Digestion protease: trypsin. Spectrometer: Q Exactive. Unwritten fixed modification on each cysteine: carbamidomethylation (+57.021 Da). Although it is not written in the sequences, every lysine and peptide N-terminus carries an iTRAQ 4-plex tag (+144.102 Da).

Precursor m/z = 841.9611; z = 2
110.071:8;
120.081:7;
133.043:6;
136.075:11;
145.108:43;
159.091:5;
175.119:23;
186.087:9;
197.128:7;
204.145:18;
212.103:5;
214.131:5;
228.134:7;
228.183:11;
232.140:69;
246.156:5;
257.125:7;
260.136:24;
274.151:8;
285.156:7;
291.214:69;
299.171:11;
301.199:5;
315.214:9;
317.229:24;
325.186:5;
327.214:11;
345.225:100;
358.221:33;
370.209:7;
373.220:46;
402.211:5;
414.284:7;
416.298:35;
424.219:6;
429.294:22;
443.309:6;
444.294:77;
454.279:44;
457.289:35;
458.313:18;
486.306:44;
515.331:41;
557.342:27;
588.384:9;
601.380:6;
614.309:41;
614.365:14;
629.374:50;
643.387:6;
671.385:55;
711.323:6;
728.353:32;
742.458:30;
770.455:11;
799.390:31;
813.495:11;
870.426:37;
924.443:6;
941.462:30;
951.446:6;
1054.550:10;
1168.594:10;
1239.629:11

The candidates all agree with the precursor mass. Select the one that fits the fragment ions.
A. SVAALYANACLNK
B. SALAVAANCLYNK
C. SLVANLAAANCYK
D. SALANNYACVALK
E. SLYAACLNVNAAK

Choose C, SLVANLAAANCYK. b and y ions that find a matching peak: 2 for A, 2 for B, 17 for C, 2 for D and 3 for E.

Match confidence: 99%
What each peak is: 133.043 (imm. C(cam)) | 136.075 (imm. Y) | 145.108 (cleaved tag) | 186.087 (internal-AN) | 204.145 (a1) | 228.134 (internal-NL) | 232.140 (b1) | 257.125 (internal-AAN) | 285.156 (internal-VAN) | 291.214 (y1) | 299.171 (internal-ANL) | 317.229 (a2) | 327.214 (b2-H2O) | 345.225 (b2) | 370.209 (internal-ANLA) | 416.298 (a3) | 444.294 (b3) | 454.279 (y2) | 515.331 (b4) | 601.380 (a5) | 614.309 (y3) | 629.374 (b5) | 711.323 (y4-NH3) | 728.353 (y4) | 742.458 (b6) | 799.390 (y5) | 813.495 (b7) | 870.426 (y6) | 924.443 (y7-NH3) | 941.462 (y7) | 1054.550 (y8) | 1168.594 (y9) | 1239.629 (y10)